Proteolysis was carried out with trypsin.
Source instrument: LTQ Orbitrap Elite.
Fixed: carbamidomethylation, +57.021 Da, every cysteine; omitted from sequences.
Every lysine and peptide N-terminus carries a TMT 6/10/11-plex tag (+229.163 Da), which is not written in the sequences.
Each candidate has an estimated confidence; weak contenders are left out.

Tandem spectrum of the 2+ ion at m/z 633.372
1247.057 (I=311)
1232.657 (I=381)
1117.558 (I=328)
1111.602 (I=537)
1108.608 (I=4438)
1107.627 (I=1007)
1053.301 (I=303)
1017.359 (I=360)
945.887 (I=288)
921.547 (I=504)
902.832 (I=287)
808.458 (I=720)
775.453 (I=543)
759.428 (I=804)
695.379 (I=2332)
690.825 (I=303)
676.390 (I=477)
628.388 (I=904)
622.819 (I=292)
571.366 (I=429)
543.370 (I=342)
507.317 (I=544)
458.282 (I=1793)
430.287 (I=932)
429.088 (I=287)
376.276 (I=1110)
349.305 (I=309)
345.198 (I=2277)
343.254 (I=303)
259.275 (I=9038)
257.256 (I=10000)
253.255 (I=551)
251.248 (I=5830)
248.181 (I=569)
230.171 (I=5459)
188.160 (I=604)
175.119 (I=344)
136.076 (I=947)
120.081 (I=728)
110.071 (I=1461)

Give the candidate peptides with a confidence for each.
DLIGMMK, 0.99

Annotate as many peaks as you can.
[(230.171, "whole tag"), (345.198, "b(1)"), (376.276, "y(1)"), (430.287, "a(2)"), (458.282, "b(2)"), (507.317, "y(2)"), (543.370, "a(3)"), (571.366, "b(3)"), (628.388, "b(4)"), (695.379, "y(4)"), (759.428, "b(5)"), (808.458, "y(5)"), (921.547, "y(6)")]

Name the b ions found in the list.
b1, b2, b3, b4 and b5.